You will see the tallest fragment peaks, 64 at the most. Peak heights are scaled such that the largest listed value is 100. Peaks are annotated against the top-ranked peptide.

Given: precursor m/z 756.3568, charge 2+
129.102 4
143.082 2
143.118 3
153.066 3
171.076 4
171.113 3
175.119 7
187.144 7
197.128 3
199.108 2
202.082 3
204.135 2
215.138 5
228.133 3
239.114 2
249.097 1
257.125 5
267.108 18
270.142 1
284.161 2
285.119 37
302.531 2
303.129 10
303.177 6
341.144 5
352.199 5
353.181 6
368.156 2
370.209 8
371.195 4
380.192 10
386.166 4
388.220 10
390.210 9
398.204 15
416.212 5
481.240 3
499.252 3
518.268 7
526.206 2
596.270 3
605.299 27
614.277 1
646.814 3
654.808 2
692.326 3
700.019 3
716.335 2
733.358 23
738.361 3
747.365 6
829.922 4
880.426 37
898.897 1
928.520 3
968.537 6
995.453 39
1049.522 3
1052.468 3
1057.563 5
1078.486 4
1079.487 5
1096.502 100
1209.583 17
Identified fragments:
175.12: y1
303.18: y3
390.21: y4
518.27: y5
605.30: y6
733.36: y7
880.43: y8
995.45: y9
1096.50: y10
1209.58: y11
202.08: b3
303.13: b4
416.21: b5
716.34: y7-17
1078.49: y10-18
646.81: y12-18(2+)
285.12: b4-18
398.20: b5-18
499.25: b6-18
614.28: b7-18
388.22: a5
187.14: int(TI-28)
197.13: int(TI-18)
215.14: int(TI)
1079.49: y10-18 isotope
Interpretation: GGSTITDFQSQSGAR
How sure: firm, 99%
PTMs: none | Elemental formula: C61H98N20O25 | Calculated monoisotopic mass: 1510.7012 Da | Matched intensity: 72% | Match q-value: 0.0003 | Order not fixed by the main ion series: G1-S3, G13-A14

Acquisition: Proteolysis: trypsin. Spectrometer: Q Exactive HF.